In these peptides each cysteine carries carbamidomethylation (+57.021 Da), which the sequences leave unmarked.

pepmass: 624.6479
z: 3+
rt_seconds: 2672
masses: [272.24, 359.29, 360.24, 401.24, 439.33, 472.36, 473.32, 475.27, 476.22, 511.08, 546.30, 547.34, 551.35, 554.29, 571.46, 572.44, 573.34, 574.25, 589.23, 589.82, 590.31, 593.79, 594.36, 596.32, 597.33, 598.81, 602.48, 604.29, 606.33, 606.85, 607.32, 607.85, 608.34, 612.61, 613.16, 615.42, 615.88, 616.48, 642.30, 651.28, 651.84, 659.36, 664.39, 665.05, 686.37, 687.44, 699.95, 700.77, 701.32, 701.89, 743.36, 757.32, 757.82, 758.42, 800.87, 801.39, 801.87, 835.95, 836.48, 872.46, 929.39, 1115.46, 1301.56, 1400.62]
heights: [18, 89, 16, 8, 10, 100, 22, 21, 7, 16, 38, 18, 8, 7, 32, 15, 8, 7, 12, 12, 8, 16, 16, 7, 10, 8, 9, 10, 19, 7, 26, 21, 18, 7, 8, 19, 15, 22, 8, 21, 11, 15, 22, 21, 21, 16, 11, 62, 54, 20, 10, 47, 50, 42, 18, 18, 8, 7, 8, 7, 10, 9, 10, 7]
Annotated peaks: -
ID: unassigned
Precursor neutral mass: 1870.922 Da

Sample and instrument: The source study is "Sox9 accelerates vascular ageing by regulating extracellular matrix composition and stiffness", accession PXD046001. Material from Homo sapiens was analysed. The sample: strain: primary aortic vascular smooth muscle cells; material: decellularized extracellular matrix; genotype: control; cell state: replicatively senescent (late passage). Proteins were cut into peptides with trypsin. Measurements were performed with Orbitrap Fusion Lumos as the instrument. Fragment tolerance: 0.5 m/z.